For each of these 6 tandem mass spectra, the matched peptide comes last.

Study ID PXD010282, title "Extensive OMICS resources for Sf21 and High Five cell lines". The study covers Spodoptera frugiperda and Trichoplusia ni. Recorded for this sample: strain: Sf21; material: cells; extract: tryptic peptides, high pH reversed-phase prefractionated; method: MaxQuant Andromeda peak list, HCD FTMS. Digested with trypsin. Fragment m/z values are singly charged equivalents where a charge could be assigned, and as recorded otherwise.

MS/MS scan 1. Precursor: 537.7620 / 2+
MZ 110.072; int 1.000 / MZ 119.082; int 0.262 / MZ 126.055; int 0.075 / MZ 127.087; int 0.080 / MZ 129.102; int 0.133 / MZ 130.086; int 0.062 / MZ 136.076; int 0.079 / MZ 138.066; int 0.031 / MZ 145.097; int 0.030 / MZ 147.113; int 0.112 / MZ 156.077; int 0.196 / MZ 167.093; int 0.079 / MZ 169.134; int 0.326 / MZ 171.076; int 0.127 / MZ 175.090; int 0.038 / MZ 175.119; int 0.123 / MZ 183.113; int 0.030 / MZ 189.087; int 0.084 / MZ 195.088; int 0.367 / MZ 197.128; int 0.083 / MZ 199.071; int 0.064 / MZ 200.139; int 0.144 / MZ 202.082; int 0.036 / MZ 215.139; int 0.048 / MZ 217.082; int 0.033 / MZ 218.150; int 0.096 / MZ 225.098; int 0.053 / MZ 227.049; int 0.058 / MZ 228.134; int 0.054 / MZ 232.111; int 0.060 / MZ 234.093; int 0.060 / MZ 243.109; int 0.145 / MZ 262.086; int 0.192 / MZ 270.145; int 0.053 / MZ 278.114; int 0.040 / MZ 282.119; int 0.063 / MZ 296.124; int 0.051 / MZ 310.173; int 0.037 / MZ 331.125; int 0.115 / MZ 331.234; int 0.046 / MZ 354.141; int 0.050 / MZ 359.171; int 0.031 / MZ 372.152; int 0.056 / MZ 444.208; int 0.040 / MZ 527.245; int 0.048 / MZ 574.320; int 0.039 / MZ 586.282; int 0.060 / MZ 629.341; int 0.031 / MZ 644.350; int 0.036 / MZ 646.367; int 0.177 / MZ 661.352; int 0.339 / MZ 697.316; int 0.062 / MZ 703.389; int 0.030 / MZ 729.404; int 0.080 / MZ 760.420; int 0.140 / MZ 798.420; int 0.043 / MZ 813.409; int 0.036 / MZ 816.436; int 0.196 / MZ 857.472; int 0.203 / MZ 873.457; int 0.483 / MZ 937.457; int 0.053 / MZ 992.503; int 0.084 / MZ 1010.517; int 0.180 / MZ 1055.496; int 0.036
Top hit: HGSM(+15.99)PFNLR (confident, 99%)
Intensity explained: 37%
Residues the ladder does not order: P5-L8
Fragment ions:
| m/z | ion |
|---|---|
| 110.072 | imm. H |
| 167.093 | a2 |
| 175.119 | y1 |
| 195.088 | b2 |
| 282.119 | b3 |
| 359.171 | internal PFN |
| 629.341 | y5-NH3 |
| 646.367 | y5 |
| 729.404 | y6-CH4SO |
| 816.436 | y7-CH4SO |
| 873.457 | y8-CH4SO |
| 937.457 | y8 |

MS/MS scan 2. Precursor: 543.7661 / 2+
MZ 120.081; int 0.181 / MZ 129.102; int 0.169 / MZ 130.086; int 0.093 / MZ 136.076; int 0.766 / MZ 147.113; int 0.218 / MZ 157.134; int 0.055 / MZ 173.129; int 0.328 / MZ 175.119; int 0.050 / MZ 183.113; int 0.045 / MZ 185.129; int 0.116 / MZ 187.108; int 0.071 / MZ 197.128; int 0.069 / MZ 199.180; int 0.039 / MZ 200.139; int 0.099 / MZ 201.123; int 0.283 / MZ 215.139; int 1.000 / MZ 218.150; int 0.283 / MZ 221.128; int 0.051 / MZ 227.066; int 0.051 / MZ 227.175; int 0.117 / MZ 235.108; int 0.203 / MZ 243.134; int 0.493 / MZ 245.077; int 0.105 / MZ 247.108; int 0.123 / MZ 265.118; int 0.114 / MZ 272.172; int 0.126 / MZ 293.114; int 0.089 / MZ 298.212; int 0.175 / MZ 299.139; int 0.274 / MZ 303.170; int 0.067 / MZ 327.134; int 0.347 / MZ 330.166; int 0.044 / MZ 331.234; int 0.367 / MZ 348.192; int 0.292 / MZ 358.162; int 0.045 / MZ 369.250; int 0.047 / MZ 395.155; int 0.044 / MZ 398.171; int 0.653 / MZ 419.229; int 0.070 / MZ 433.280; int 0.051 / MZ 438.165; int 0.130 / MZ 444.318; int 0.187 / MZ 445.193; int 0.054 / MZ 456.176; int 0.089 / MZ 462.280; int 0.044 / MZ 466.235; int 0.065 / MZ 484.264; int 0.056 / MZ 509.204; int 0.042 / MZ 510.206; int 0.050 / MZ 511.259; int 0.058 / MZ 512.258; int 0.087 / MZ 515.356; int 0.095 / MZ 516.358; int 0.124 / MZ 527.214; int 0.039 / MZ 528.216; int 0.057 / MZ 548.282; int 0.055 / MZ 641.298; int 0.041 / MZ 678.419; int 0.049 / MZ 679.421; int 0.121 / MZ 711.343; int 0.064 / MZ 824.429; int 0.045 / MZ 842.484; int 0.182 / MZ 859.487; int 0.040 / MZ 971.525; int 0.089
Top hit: FDLYFEPR (confident, 98%)
Intensity explained: 18%
Residues the ladder does not order: F1-D2, F5-E6
Fragment ions:
| m/z | ion |
|---|---|
| 120.081 | imm. F |
| 136.076 | imm. Y |
| 175.119 | y1 |
| 235.108 | a2 |
| 272.172 | y2 |
| 348.192 | a3 |
| 548.282 | y4 |
| 711.343 | y5 |
| 824.429 | y6 |

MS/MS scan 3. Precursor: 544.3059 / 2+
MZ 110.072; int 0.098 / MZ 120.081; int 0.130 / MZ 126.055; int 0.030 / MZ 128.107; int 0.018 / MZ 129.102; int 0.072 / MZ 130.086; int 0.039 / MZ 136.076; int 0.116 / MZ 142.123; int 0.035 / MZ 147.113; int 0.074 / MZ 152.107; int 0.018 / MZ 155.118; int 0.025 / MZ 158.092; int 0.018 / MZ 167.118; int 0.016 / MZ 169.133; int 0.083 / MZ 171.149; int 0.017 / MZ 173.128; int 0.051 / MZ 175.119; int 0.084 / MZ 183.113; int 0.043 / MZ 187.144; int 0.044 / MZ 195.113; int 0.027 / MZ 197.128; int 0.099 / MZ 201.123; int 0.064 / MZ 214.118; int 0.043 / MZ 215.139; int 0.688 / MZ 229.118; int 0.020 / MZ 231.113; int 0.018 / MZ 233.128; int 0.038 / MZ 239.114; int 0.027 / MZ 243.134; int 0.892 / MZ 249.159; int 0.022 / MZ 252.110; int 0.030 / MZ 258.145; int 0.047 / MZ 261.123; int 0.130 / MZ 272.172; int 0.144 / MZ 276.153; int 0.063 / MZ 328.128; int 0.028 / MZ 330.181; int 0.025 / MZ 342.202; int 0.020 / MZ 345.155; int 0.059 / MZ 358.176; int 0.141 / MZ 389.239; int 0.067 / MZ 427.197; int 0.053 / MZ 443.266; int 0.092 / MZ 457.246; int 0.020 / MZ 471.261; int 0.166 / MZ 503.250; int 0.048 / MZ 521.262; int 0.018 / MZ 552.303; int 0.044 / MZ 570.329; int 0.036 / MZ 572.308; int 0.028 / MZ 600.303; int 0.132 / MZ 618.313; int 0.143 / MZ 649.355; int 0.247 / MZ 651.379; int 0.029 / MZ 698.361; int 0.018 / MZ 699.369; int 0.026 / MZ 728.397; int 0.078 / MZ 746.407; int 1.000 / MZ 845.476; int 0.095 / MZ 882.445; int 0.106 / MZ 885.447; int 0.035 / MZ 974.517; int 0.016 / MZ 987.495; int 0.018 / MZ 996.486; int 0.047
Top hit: IEVPPYIEK (confident, 99%)
Intensity explained: 74%
Residues the ladder does not order: none
Fragment ions:
| m/z | ion |
|---|---|
| 129.102 | y1-H2O |
| 130.086 | y1-NH3 |
| 136.076 | imm. Y |
| 147.113 | y1 |
| 167.118 | internal PP-CO |
| 169.133 | internal VP-CO |
| 195.113 | internal PP |
| 197.128 | internal VP |
| 201.123 | internal EV-CO |
| 215.139 | a2 |
| 229.118 | internal EV |
| 233.128 | internal PY-CO |
| 243.134 | b2 |
| 258.145 | y2-H2O |
| 261.123 | internal PY |
| 276.153 | y2 |
| 342.202 | b3 |
| 358.176 | internal PPY |
| 389.239 | y3 |
| 457.246 | internal VPPY |
| 471.261 | internal PPYI |
| 503.250 | internal PYIE |
| 552.303 | y4 |
| 600.303 | internal PPYIE |
| 649.355 | y5 |
| 699.369 | b6 |
| 728.397 | y6-H2O |
| 746.407 | y6 |
| 845.476 | y7 |
| 974.517 | y8 |

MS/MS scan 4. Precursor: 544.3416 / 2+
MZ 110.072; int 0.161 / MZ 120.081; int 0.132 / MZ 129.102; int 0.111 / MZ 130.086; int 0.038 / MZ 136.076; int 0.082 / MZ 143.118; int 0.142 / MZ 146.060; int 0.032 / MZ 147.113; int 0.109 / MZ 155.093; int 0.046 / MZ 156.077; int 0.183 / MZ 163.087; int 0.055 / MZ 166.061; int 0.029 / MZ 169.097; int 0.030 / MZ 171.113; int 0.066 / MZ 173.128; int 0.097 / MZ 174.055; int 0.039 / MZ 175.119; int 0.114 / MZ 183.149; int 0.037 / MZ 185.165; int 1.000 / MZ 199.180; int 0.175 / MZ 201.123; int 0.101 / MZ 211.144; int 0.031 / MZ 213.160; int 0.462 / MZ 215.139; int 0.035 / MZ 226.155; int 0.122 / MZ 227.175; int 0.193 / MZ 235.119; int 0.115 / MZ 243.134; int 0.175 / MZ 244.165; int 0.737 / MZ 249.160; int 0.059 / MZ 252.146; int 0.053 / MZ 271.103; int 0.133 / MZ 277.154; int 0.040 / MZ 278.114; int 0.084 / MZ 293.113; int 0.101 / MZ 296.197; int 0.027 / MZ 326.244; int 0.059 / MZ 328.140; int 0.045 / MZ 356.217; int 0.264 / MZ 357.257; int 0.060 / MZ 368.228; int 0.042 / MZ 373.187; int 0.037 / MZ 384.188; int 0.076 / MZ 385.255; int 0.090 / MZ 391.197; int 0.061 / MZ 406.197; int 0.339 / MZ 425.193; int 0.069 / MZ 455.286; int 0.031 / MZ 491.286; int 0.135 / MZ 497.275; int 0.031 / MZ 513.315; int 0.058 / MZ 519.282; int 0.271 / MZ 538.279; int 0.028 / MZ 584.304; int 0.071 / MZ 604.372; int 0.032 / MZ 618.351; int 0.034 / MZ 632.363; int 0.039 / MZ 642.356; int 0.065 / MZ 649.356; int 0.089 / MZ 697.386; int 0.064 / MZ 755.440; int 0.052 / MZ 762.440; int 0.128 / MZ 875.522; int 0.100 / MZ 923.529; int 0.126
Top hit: IVILEYIPK (confident, 99%)
Intensity explained: 52%
Residues the ladder does not order: I1-V2, E5-I7
Fragment ions:
| m/z | ion |
|---|---|
| 129.102 | y1-H2O |
| 130.086 | y1-NH3 |
| 136.076 | imm. Y |
| 147.113 | y1 |
| 185.165 | a2 |
| 213.160 | b2 |
| 226.155 | y2-H2O |
| 244.165 | y2 |
| 252.146 | y4-NH3++ |
| 326.244 | b3 |
| 356.217 | internal ILE |
| 406.197 | internal LEY |
| 455.286 | internal VILE |
| 519.282 | internal ILEY |
| 649.356 | y5 |
| 762.440 | y6 |
| 875.522 | y7 |

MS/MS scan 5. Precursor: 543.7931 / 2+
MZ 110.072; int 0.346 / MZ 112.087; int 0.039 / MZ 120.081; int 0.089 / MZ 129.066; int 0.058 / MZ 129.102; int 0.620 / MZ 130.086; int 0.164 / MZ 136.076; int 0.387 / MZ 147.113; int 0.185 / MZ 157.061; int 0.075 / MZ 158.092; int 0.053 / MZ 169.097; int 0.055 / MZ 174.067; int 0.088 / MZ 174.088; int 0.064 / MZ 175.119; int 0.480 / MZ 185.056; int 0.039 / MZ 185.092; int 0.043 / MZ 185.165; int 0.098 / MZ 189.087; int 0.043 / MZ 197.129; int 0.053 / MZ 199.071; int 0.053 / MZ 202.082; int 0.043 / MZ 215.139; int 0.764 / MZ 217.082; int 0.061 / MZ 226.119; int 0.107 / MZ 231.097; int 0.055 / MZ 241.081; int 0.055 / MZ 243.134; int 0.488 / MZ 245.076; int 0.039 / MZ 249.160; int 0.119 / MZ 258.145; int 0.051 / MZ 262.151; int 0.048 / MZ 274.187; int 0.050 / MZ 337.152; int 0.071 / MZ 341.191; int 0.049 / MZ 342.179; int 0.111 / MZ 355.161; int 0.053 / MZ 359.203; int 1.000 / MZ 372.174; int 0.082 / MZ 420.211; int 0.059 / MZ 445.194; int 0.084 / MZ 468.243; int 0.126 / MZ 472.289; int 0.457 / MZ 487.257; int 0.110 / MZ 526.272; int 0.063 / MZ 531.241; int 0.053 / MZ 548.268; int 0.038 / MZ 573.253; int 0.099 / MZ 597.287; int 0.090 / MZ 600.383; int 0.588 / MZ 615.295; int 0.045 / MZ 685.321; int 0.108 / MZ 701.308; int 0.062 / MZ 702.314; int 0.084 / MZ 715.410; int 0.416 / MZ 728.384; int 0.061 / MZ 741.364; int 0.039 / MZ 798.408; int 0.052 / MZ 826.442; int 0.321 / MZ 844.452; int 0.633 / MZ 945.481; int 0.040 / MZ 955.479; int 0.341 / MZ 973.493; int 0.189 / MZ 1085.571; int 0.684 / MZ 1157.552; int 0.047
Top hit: LEEDKLPSR (confident, 99%)
Intensity explained: 57%
Residues the ladder does not order: none
Fragment ions:
| m/z | ion |
|---|---|
| 112.087 | imm. R-NH3 |
| 158.092 | y1-NH3 |
| 175.119 | y1 |
| 185.092 | internal PS |
| 215.139 | a2 |
| 217.082 | internal ED-CO |
| 243.134 | b2 |
| 245.076 | internal ED |
| 262.151 | y2 |
| 341.191 | y3-H2O |
| 342.179 | y3-NH3 |
| 359.203 | y3 |
| 372.174 | b3 |
| 472.289 | y4 |
| 597.287 | b5-H2O |
| 600.383 | y5 |
| 615.295 | b5 |
| 715.410 | y6 |
| 728.384 | b6 |
| 826.442 | y7-H2O |
| 844.452 | y7 |
| 955.479 | y8-H2O |
| 973.493 | y8 |

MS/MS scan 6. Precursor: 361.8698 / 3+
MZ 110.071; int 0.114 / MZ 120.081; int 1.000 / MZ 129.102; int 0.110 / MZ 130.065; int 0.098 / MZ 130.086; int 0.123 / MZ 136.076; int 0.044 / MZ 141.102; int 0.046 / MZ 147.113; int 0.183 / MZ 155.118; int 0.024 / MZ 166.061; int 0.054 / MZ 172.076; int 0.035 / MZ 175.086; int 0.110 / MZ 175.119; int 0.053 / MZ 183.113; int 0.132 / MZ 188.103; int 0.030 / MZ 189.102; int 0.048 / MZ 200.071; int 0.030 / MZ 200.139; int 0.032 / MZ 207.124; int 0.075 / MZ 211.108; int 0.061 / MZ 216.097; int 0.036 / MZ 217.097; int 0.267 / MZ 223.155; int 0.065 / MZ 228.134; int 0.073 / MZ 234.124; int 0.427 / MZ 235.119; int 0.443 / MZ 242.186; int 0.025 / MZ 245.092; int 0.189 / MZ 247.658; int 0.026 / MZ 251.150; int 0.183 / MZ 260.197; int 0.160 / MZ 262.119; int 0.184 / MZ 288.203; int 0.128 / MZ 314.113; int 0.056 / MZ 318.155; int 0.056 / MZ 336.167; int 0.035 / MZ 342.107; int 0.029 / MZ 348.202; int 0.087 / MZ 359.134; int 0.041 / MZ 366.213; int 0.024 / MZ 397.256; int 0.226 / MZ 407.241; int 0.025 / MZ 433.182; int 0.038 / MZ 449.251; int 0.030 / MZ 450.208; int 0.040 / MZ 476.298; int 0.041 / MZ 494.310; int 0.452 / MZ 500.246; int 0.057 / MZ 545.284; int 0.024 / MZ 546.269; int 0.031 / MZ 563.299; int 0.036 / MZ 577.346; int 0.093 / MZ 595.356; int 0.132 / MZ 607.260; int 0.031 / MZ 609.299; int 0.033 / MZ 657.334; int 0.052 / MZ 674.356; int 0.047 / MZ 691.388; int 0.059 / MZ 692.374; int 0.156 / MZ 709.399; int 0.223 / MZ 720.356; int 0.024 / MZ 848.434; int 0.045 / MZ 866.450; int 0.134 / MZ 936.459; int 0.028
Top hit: INFNTPHLK (confident, 99%)
Intensity explained: 71%
Residues the ladder does not order: I1-N2
Fragment ions:
| m/z | ion |
|---|---|
| 110.071 | imm. H |
| 120.081 | imm. F |
| 129.102 | y1-H2O |
| 130.086 | y1-NH3 |
| 147.113 | y1 |
| 188.103 | internal NT-CO |
| 200.139 | a2 |
| 207.124 | internal PH-CO |
| 211.108 | b2-NH3 |
| 216.097 | internal NT |
| 223.155 | internal HL-CO |
| 228.134 | b2 |
| 234.124 | internal NF-CO |
| 235.119 | internal PH |
| 242.186 | y2-H2O |
| 247.658 | y4++ |
| 251.150 | internal HL |
| 260.197 | y2 |
| 262.119 | internal NF |
| 318.155 | internal TPH-H2O |
| 336.167 | internal TPH |
| 348.202 | internal PHL |
| 397.256 | y3 |
| 449.251 | internal TPHL |
| 450.208 | internal NTPH |
| 476.298 | y4-H2O |
| 494.310 | y4 |
| 577.346 | y5-H2O |
| 595.356 | y5 |
| 691.388 | y6-H2O |
| 692.374 | y6-NH3 |
| 709.399 | y6 |